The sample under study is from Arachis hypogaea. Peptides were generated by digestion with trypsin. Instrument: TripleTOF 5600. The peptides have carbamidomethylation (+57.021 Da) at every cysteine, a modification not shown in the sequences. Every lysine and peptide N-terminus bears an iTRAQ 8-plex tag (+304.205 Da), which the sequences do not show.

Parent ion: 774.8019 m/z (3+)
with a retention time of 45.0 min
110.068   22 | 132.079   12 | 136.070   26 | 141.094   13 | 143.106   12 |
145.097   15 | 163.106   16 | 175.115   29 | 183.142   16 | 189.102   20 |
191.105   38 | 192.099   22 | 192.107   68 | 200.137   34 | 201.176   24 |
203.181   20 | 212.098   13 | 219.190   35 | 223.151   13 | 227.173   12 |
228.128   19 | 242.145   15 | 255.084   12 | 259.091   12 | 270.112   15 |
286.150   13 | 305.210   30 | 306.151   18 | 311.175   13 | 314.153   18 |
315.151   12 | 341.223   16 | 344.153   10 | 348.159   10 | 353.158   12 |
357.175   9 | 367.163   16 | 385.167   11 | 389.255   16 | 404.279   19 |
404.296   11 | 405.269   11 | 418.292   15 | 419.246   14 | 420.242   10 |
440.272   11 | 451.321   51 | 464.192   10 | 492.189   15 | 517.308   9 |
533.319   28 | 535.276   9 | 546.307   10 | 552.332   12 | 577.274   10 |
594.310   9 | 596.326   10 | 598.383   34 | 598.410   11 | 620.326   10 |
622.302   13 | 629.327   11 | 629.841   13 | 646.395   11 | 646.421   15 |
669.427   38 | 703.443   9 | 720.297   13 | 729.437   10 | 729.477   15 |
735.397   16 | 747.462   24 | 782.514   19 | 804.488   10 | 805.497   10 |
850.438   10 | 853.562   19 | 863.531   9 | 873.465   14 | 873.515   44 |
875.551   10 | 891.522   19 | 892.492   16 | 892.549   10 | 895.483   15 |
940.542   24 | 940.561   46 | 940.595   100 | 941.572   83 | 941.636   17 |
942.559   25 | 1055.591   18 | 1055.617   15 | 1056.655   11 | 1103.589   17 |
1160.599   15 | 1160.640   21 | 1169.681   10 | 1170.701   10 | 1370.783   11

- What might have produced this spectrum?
  VELTGSPDGPLVALAFK, very strong

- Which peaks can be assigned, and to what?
  451.321 y1, 873.515 b6-18, 669.427 y3, 598.383 y2, 533.319 b2, 747.462 b4, 891.522 b6, 404.279 b1, 782.514 y4, 853.562 y5, 1103.589 b8, 646.421 b3, 1160.599 b9, 805.497 b5+i, 804.488 b5, 729.437 b4-18

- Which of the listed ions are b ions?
  b1, b2, b3, b4, b5, b6, b8 and b9.